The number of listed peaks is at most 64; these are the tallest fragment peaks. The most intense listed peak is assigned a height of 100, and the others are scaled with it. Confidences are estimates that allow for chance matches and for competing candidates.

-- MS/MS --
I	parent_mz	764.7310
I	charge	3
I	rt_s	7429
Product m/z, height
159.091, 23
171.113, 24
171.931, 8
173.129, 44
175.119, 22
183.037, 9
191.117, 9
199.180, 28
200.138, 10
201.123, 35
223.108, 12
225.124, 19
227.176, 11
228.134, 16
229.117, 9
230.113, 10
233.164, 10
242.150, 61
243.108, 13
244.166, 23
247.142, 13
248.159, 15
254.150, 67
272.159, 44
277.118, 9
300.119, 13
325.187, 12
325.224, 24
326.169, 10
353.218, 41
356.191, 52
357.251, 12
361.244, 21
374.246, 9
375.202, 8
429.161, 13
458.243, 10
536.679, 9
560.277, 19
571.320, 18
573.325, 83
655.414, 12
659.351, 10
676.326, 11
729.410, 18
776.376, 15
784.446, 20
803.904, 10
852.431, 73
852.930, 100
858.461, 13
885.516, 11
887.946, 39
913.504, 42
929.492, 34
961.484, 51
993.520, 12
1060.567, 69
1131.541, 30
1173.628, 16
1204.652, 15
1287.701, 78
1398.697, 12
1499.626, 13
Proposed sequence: GLTVFAPSDEAFKAEGVPDLTK [confident, 99%]
Molecular formula: C104H162N24O34; Precursor mass error: +1.2 ppm; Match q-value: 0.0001; Measured neutral mass: 2291.171 Da
Assignments:
ion	m/z
b2	171.113
a3	244.166
y2	248.159
b3-H2O	254.150
b3	272.159
internal PSD	300.119
internal PDL	326.169
b4-H2O	353.218
y3	361.244
internal PSDE	429.161
b6-H2O	571.320
y5	573.325
y7	729.410
y15++	803.904
y16++	852.431
y16++ isotope	852.930
y8	858.461
y17++	887.946
y9	929.492
y18++	961.484
y11	1204.652

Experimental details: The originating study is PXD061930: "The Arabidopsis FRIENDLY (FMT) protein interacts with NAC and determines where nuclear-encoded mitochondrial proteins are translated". The sample was prepared from Arabidopsis thaliana. Sample details: material: seedlings; time: 8 days growth, 6 h biotin labelling; medium: liquid medium; extract: streptavidin-purified biotinylated proteins, on-bead trypsin digest. Digestion: trypsin. Tandem mass spectra were obtained on Q Exactive Plus.